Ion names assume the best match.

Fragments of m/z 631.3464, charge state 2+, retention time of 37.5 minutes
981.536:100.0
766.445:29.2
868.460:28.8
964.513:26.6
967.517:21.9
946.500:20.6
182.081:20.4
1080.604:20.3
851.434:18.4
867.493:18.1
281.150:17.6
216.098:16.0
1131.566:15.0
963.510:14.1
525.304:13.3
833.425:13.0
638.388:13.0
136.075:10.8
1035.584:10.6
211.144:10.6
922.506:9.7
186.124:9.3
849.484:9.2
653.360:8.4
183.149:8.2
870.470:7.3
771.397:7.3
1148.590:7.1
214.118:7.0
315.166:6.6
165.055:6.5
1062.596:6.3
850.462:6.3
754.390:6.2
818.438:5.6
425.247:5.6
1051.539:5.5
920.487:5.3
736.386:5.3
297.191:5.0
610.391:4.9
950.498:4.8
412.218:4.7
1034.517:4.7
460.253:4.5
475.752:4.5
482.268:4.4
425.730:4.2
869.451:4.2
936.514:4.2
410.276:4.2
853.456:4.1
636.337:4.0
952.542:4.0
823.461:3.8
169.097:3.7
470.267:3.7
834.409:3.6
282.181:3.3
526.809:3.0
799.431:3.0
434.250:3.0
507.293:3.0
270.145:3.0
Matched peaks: y1 = 182.081, y2 = 281.150, y9 = 1051.539, y10 = 1148.590, b2 = 211.144, b3 = 282.181, b4 = 410.276, b5 = 525.304, b6 = 638.388, b7 = 766.445, b8 = 867.493, b8(2+) = 434.250, b9 = 981.536, b10 = 1080.604, y9-NH3 = 1034.517, y10-NH3 = 1131.566, b5-H2O = 507.293, b8-H2O = 849.484, b8-NH3 = 850.462, b8-H2O(2+) = 425.247, b9-NH3 = 964.513, b9-H2O(2+) = 482.268, b10-H2O = 1062.596, a2 = 183.149, a6 = 610.391, internal PA = 169.097, internal NV-CO = 186.124, internal NV = 214.118, internal TN = 216.098, internal PAK = 297.191, internal AKD = 315.166, internal PAKD = 412.218, internal PAKDIQ = 653.360, immonium Y = 136.075
Sequences that fit:
- LPAKDIQTNVY, very strong, 99%
Mods: none
Molecular formula: C57H92N14O18
Calculated mass: 1260.6714 Da
Matched intensity: 64%
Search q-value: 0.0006
Species: Homo sapiens
Measured neutral mass: 1260.678 Da
Order not shown by the fragments: none

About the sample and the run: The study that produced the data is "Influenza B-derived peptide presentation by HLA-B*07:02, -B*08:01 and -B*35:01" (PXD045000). Species of origin: Homo sapiens. Sample details: strain: C1R.B*35:01; material: B-lymphoblastoid cells; genotype: transfected with HLA-B*35:01; treatment: uninfected; extract: HLA class I peptides immunopurified with W6/32 antibody; fraction: pool 3. No protease was added before measurement. Which instrument? Q Exactive.